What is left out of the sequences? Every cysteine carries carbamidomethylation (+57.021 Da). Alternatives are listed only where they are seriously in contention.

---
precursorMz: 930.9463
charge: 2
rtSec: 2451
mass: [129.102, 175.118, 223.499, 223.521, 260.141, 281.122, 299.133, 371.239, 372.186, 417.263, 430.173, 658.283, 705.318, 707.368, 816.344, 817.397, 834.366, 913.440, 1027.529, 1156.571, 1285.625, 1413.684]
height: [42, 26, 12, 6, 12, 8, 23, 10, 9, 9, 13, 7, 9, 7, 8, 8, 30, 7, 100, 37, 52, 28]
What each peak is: 175.118 is y1 | 260.141 is internal MK | 299.133 is b4-H2O | 371.239 is y3 | 430.173 is b5-H2O | 705.318 is b7 | 707.368 is y13^2 | 816.344 is b8-H2O | 817.397 is y8 | 834.366 is b8 | 913.440 is y9-NH3 | 1027.529 is y10 | 1156.571 is y11 | 1285.625 is y12
Shortlist:
#1 GGTTMKEEPLGSGMNPVR (prob. 0.90)
Calculated monoisotopic mass: 1859.8870 Da | Precursor error: -4.8 ppm | Intensity explained: 74% | Cleavages seen: 7 of 17 | Protein's organism: Mus musculus | Measured neutral mass: 1859.878 Da

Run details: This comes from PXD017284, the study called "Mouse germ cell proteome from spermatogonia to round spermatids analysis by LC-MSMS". Biological source: Mus musculus. The sample: material: male germ cells; fraction: fraction 2. Protein digestion was performed with trypsin. MS/MS on Q Exactive HF, fragmentation by HCD.